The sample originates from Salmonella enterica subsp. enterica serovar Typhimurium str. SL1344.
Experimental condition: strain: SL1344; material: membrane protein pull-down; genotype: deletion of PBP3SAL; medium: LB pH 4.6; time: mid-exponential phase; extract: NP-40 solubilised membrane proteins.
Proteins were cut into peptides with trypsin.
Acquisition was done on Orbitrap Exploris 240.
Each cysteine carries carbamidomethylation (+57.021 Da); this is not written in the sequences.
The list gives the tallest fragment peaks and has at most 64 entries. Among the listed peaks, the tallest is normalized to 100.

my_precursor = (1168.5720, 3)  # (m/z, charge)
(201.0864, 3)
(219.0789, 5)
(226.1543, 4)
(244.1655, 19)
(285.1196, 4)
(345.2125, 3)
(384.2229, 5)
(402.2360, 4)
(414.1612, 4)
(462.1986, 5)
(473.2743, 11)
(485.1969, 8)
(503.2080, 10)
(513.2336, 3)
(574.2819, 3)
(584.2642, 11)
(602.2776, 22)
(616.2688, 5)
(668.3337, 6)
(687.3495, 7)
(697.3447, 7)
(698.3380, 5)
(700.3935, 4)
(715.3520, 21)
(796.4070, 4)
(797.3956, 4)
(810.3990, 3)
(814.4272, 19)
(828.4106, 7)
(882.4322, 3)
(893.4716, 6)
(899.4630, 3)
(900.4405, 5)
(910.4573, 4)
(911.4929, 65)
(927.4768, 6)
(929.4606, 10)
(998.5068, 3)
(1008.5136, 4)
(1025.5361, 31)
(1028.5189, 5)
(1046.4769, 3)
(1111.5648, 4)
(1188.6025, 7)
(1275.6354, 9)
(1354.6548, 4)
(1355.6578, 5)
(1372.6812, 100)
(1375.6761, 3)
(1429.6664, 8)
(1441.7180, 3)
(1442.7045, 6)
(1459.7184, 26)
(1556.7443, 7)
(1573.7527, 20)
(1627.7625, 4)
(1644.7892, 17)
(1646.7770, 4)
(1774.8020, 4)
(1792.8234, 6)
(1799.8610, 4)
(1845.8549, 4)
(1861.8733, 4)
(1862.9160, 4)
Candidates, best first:
1. AESGSAVLVDVNTGEVLAM[+15.9949]ANSPSYNPNNLAGTPK: 99%
Mods: oxidation on M19 | Mass error: +1.6 ppm | Cleavages seen: 21 of 34 | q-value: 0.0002 | Precursor neutral mass: 3502.694 Da | Residues the ladder does not order: A1-E2, S3-A6, N12-E15, V16-M19, P27-N28, N29-L30, P34-K35
Assigned peaks: 201.0864 = b2, 219.0789 = internal-AM[+15.9949], 226.1543 = y2-H2O, 244.1655 = y2, 345.2125 = y3, 384.2229 = y4-H2O, 402.2360 = y4, 414.1612 = b5-H2O, 462.1986 = internal-PSYN, 473.2743 = y5, 485.1969 = b6-H2O, 503.2080 = b6, 574.2819 = a7, 584.2642 = b7-H2O, 602.2776 = b7, 697.3447 = b8-H2O, 700.3935 = y7, 715.3520 = b8, 796.4070 = b9-H2O, 814.4272 = b9, 893.4716 = y9-H2O, 911.4929 = y9, 929.4606 = b10, 1008.5136 = y10-NH3, 1025.5361 = y10, 1028.5189 = b11, 1188.6025 = y11, 1275.6354 = y12, 1354.6548 = y13-H2O, 1355.6578 = y13-NH3, 1372.6812 = y13, 1429.6664 = b15, 1441.7180 = y14-H2O, 1442.7045 = y14-NH3, 1459.7184 = y14, 1556.7443 = y15-NH3, 1573.7527 = y15, 1627.7625 = y16-NH3, 1644.7892 = y16, 1774.8020 = y17-NH3, 1845.8549 = y18-NH3